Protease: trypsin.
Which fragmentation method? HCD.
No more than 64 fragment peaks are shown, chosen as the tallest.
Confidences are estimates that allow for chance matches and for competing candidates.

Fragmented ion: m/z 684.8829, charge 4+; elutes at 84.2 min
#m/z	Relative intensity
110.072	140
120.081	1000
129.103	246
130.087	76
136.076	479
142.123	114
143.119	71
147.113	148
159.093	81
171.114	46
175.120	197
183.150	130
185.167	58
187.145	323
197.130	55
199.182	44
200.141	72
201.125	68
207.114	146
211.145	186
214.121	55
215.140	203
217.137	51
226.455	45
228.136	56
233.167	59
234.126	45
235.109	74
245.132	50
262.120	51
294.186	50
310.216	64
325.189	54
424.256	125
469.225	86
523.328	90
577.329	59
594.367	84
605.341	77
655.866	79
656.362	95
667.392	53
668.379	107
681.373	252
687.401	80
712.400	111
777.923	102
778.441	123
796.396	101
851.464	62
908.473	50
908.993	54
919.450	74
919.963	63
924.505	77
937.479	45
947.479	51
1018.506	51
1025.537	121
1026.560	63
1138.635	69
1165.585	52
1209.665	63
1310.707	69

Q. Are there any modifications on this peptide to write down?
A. No modification to report.

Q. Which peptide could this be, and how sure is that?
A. LTPLVNVALNFMLTALTKDPNSHVK
Assignment confidence: 0.99
Alternative assignments: none

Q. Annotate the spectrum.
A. {"120.081": "imm F", "187.145": "a(2)+", "681.373": "y(6)+", "129.103": "y(1)-H2O+", "215.140": "b(2)+", "211.145": "int(PL)", "147.113": "y(1)+", "110.072": "imm H", "183.150": "int(PL-CO)", "424.256": "int(PLVN)", "1025.537": "y(9)+", "712.400": "y(13)++", "777.923": "y(14)++", "796.396": "y(7)+", "656.362": "y(12)++ isotope", "523.328": "int(PLVNV)", "594.367": "int(PLVNVA)", "655.866": "y(12)++", "605.341": "y(11)++", "924.505": "y(8)+", "130.087": "y(1)-NH3+", "200.141": "int(LN-CO)", "143.119": "int(VA-CO)", "1310.707": "y(12)+", "1138.635": "y(10)+", "310.216": "int(PLV)", "1209.665": "y(11)+", "851.464": "y(15)++", "228.136": "int(LN)", "197.130": "b(2)-H2O+", "214.121": "int(VN)", "262.120": "int(NF)", "217.137": "int(ML-CO)", "908.473": "y(16)++", "245.132": "int(ML)", "294.186": "b(3)-H2O+", "171.114": "int(VA)", "234.126": "int(NF-CO)"}